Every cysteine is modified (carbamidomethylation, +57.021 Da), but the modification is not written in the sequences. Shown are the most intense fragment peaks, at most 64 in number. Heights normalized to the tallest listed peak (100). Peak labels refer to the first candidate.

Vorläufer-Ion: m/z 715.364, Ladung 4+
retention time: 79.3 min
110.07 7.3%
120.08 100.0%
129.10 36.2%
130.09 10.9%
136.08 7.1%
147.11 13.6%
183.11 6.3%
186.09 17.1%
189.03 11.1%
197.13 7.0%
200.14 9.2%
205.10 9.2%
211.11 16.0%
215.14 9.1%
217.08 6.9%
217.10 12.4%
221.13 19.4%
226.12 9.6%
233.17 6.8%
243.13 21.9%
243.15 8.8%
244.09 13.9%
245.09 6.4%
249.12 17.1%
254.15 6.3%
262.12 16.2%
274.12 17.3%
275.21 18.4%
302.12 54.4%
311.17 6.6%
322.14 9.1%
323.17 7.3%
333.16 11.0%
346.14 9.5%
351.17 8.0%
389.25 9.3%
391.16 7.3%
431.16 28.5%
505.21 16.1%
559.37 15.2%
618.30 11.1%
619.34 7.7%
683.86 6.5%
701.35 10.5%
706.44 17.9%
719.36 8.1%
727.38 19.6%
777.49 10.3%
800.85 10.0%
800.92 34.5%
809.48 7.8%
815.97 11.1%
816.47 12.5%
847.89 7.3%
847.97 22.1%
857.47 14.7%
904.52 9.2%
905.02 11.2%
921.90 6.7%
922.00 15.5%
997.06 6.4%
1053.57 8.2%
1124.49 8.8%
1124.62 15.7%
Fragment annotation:
110.07 imm. H
120.08 imm. F
129.10 y_1-H2O
130.09 y_1-NH3
147.11 y_1
245.09 b_2-NH3
262.12 b_2
275.21 y_2
333.16 internal FGQ
389.25 y_3
391.16 b_3
Putative peptide: FNENITFGQLGTFTHNM[+15.9949]LAFGLNKK (90%)
Mods: oxidation on M17; Elemental formula: C130H196N34O37S; Calculated mass: 2857.4221 Da; Explained intensity: 26%; Backbone bonds with an ion: 5 of 24; Protein: Uncharacterized protein KIAA0513 (KIAA0513, O60268); Location: 354-378; Organism: Homo sapiens; Stretches of unproven order: F1-N2, N4-L22

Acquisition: In terms of species, the sample is from Homo sapiens. Recorded for this sample: clinical group: histologically normal; time: adult; material: frontal cortex; extract: basic reversed-phase peptide fractionation; method: basic reversed-phase fractionation, LTQ Orbitrap Elite; fraction: 16. Enzymatic digestion was performed using trypsin. Fragmentation | HCD.